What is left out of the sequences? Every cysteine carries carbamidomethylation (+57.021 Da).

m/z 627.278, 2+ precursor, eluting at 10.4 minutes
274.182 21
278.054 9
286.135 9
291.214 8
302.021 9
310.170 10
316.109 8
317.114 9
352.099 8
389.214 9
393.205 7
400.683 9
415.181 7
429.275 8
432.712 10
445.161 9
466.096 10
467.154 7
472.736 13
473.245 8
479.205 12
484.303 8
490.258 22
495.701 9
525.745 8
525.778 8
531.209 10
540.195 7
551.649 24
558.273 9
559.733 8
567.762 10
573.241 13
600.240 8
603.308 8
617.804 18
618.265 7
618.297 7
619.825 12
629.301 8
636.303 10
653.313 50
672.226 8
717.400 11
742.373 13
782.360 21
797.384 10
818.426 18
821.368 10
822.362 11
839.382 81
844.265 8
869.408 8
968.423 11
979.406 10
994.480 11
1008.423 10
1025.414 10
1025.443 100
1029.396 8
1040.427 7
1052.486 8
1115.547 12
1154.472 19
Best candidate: VEGEGEYTDVR (confidence 0.99)
Formula: C52H80N14O22
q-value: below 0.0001
Neutral mass: 1252.541 Da
Order taken from the database: V10-R11
Assigned peaks: 274.182 = y2; 286.135 = b3; 316.109 = int. EGE; 389.214 = y3; 415.181 = b4; 490.258 = y4; 618.265 = prec-H2O++; 636.303 = y5-NH3; 653.313 = y5; 782.360 = y6; 821.368 = y7-H2O; 822.362 = y7-NH3; 839.382 = y7; 968.423 = y8; 1008.423 = y9-NH3; 1025.443 = y9; 1154.472 = y10

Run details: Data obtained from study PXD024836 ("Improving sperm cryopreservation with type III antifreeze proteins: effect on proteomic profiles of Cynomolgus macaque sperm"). Experimental condition: organism: Macaca fascicularis; material: sperm. Digest: trypsin. What were the spectra measured on? timsTOF Pro.